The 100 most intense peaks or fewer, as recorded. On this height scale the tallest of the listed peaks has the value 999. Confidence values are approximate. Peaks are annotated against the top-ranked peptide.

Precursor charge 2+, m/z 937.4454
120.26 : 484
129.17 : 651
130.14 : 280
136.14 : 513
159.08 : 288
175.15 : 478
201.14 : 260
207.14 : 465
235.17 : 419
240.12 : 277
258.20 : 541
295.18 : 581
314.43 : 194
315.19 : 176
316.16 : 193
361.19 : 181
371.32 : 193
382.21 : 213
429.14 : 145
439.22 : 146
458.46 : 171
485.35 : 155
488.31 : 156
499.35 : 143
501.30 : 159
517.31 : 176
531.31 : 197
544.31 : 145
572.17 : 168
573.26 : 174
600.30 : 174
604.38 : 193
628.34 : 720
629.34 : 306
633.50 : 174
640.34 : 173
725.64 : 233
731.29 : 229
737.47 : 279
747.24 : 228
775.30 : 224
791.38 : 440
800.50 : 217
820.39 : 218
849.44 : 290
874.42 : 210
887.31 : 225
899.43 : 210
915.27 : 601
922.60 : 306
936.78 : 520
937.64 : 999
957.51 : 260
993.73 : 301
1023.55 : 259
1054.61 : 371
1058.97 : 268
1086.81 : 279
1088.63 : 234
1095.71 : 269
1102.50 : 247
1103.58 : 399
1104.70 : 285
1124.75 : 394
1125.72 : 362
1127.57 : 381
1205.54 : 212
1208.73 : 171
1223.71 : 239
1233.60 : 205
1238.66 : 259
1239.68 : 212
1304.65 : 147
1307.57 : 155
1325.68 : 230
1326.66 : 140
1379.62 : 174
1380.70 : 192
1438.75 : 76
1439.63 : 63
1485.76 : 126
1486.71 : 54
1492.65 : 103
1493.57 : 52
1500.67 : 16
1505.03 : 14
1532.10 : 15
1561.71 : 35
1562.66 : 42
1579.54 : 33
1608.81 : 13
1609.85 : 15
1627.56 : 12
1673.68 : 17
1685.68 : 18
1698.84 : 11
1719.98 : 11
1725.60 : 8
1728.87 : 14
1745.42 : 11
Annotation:
295.18  y2 +FE
382.21  y3 +S
820.39  y7
957.51  y8 +H
1127.57  y10 +GL
1485.76  y13 +DNE
1685.68  y15 +SL
887.31  y16++ +S
747.24  b7
1054.61  b10 +GLH
1379.62  b13 +PDL
1492.65  b14 +L
1579.54  b15 +S
258.20  b3-H2O
371.32  b4-H2O
600.30  b6-H2O
899.43  b9-H2O
1561.71  b15-H2O
1562.66  b15-NH3
361.19  a4
1238.66  y11-H2O or a12
120.26  F immonium
1486.71  y13 M+1
1493.57  b14 M+1
Candidate peptides:
1. TSSLDNEGLHPDLLSFE | high
Calculated mass: 1872.8741 Da
Precursor mass error: +1.1 ppm
Share of listed intensity explained: 23%
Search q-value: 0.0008
Organism: Mus musculus
Observed mass: 1872.876 Da
Order not shown by the fragments: S3-L4, D5-E7, G8-L9, P11-L13, F16-E17

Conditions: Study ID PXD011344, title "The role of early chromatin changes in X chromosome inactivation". This one is from Mus musculus. The peptides result from digestion with trypsin. MS instrument: Orbitrap Fusion | fragmentation: HCD. Low-resolution MS/MS; allow 0.5 m/z on fragment masses.